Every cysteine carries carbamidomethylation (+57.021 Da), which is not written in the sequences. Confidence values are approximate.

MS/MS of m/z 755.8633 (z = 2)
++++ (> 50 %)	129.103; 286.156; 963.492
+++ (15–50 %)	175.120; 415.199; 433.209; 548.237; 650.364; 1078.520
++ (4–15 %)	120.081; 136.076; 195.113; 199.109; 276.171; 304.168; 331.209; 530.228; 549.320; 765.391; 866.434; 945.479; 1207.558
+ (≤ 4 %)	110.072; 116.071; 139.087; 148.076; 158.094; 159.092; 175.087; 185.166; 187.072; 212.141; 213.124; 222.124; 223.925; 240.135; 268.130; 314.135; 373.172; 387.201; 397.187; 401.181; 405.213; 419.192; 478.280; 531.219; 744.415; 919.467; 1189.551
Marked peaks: 175.120 -> y1, 331.209 -> y3, 478.280 -> y4, 549.320 -> y5, 650.364 -> y6, 765.391 -> y7, 866.434 -> y8, 963.492 -> y9, 1078.520 -> y10, 1207.558 -> y11, 304.168 -> b2, 433.209 -> b3, 548.237 -> b4, 158.094 -> y1-NH3, 945.479 -> y9-H2O, 1189.551 -> y11-H2O, 286.156 -> b2-H2O, 415.199 -> b3-H2O, 530.228 -> b4-H2O, 148.076 -> a1, 276.171 -> a2, 405.213 -> a3, 199.109 -> PT internal, 314.135 -> DPT internal, 373.172 -> KED internal, 120.081 -> Imm-F
Suggested sequence: (+27.99)-FKEDPTDTAFGVR
How sure: very likely, 90%
Modified residues: formylation on the N-terminus
Elemental formula: C67H99N17O23
Monoisotopic mass: 1509.7100 Da
Precursor error: +1.4 ppm
Share of listed intensity explained: 71%
Bond coverage: 10 of 12
Protein's organism: Sordaria macrospora
Order not fixed by the main ion series: F1-K2, G11-V12

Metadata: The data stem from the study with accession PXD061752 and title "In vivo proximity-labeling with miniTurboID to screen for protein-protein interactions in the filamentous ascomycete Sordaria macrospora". In terms of species, the sample is from Sordaria macrospora. The sample was digested using trypsin. The instrument in this experiment was Q Exactive HF. Fragments with a clear isotope pattern were recalculated as singly charged ions.